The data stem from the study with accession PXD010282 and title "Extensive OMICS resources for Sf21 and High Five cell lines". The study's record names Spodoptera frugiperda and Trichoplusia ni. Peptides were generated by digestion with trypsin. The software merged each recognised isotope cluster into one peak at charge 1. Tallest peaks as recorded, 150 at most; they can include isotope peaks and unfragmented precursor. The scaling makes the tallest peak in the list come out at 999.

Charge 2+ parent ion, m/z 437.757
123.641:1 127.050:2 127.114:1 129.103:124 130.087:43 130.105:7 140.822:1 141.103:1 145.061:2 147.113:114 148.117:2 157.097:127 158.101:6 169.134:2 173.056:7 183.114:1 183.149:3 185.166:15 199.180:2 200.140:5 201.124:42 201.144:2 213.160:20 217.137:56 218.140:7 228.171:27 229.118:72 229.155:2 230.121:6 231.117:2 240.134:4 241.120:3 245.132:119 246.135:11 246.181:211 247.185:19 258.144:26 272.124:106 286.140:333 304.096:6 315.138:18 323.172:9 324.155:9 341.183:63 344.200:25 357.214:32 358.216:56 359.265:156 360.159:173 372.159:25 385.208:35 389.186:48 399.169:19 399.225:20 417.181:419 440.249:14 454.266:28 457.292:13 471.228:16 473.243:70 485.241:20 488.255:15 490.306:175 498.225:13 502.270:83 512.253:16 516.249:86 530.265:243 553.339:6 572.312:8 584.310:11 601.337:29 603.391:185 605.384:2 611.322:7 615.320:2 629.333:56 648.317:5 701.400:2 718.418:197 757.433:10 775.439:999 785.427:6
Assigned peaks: a2 = 129.10; y1-NH3 = 130.09; a2 iso1 = 130.11; int(GD-CO) = 145.06; y1 = 147.11; y1 iso1 = 148.12; b2 = 157.10; b2 iso1 = 158.10; int(GD) = 173.06; int(IV-CO) = 185.17; int(DI-CO) = 201.12; int(IV) = 213.16; int(IM-CO) = 217.14; int(IM-CO) iso1 = 218.14; y2-H2O = 228.17; int(DI) = 229.12; y2-NH3 = 229.16; int(DI) iso1 = 230.12; int(IM) = 245.13; int(IM) iso1 = 246.14; y2 = 246.18; y2 iso1 = 247.19; b3 = 272.12; int(GDI) = 286.14; int(MIV) = 344.20; a4 = 357.21; int(IMI) = 358.22; y3 = 359.27; int(DIM) = 360.16; b4 = 385.21; int(GDIM) = 417.18; int(DIMI) = 473.24; a5 = 488.26; y4 = 490.31; b5 = 516.25; a6 = 601.34; y5 = 603.39; b6-H2O = 611.32; b6 = 629.33; y6 = 718.42; y7-H2O = 757.43; y7 = 775.44
Possible peptides:
- VGDIMIVK (99%)
Mods: none
Elemental formula: C39H71N9O11S
Calculated mass: 873.4994 Da
Intensity explained: 85%
Bonds covered: 7 of 7
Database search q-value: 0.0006
Observed mass: 873.499 Da
Stretches of unproven order: none